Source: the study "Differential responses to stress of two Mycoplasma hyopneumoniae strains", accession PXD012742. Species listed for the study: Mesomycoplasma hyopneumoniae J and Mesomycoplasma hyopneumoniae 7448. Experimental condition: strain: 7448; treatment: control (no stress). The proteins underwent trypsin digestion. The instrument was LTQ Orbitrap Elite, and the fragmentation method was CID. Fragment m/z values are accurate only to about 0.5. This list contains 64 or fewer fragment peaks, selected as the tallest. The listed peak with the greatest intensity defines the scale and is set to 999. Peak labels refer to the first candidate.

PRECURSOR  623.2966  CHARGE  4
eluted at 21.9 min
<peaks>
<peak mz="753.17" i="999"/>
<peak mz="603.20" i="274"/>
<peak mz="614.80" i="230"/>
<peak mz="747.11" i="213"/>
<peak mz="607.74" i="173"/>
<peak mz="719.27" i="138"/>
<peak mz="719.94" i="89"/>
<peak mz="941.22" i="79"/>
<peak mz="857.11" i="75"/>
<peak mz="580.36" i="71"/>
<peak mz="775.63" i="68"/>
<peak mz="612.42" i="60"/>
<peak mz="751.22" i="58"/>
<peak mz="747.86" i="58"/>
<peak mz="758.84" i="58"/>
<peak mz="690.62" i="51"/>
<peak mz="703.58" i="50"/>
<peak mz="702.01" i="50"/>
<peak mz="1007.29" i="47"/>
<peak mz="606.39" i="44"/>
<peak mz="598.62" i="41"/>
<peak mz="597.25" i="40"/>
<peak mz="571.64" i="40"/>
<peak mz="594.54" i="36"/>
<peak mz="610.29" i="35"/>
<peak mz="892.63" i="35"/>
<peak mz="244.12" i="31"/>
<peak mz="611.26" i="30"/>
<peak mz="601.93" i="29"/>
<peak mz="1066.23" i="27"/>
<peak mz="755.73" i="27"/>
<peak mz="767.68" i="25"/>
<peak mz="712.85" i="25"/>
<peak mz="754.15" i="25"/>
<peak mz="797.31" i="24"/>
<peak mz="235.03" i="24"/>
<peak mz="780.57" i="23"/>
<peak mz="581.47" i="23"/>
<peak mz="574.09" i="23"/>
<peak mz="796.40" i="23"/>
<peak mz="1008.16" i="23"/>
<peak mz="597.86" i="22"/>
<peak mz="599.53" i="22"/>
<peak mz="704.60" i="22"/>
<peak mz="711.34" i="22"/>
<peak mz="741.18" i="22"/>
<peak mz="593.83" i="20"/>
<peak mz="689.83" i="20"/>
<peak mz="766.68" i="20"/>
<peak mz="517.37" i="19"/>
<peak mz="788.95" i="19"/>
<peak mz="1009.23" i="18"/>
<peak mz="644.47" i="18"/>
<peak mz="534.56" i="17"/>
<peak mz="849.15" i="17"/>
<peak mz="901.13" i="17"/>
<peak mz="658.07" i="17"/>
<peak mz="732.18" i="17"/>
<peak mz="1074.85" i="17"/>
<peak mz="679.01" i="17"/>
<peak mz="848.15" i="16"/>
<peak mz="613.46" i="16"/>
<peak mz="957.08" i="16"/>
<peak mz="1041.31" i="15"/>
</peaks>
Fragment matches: 244.12 is y2, 711.34 is y11(2+), 775.63 is y12(2+), 857.11 is y13(2+), 603.20 is b6-NH3
Possible identities:
* SMTSGRGTYQM(ox)QFNHYEIVPK | 50%
* SM(ox)TSGRGTYQMQFNHYEIVPK | 40%
The site of the modification is ambiguous.
Protein: Elongation factor G (fusA, Q4AAQ6)
Organism: Mesomycoplasma hyopneumoniae